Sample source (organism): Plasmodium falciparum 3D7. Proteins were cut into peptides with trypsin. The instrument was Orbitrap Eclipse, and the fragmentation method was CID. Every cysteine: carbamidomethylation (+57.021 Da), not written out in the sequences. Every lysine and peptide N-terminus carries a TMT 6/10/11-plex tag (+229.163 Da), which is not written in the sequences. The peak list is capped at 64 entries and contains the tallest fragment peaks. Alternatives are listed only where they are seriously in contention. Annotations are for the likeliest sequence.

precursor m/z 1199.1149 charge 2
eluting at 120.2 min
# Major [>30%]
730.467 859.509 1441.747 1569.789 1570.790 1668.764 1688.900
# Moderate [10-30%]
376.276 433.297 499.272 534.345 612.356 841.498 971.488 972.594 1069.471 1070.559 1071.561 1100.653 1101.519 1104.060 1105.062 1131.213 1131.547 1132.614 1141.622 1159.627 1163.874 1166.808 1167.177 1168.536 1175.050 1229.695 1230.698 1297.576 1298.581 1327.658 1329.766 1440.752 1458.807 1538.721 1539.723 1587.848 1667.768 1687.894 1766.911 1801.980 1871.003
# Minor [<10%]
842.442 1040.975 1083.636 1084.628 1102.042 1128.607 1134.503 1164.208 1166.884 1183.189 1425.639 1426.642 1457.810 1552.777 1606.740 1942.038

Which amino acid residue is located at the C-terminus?
Lysine (K).

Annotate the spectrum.
y5 (730.467); y6 (859.509); b12-H3PO4 (1569.789); y9+i (1230.698); b11-H3PO4 (1440.752); y3 (534.345); y9 (1229.695); y7 (972.594); y6-H2O (841.498); b12 (1667.768); b4-H3PO4 (612.356); b10-H3PO4 (1327.658); b3-H3PO4 (499.272); y8 (1100.653); b7-H3PO4 (971.488); b8-H3PO4+i (1071.561); b11 (1538.721); b8-H3PO4 (1070.559); b7 (1069.471); y2 (433.297); b8 (1168.536); b9+i (1298.581); b9 (1297.576); y1 (376.276); y13 (1687.894); y8-NH3 (1083.636); b10 (1425.639); b10+i (1426.642); b6-H3PO4 (842.442); y11 (1457.810)

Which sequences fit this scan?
{"EAS[Phospho]ITEEVEQIEPVTGK": "strong, 95%"}

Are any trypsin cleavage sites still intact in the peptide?
No.

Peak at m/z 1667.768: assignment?
The ion at m/z 1667.768 is b12, corresponding to the first 12 residues (EASITEEVEQIE), charge 1+.

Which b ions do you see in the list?
b7, b8, b9, b10, b11 and b12.

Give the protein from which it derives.
Antigen 332, DBL-like protein (PF3D7_1149000, Q8IHN4), residues 1387 to 1403.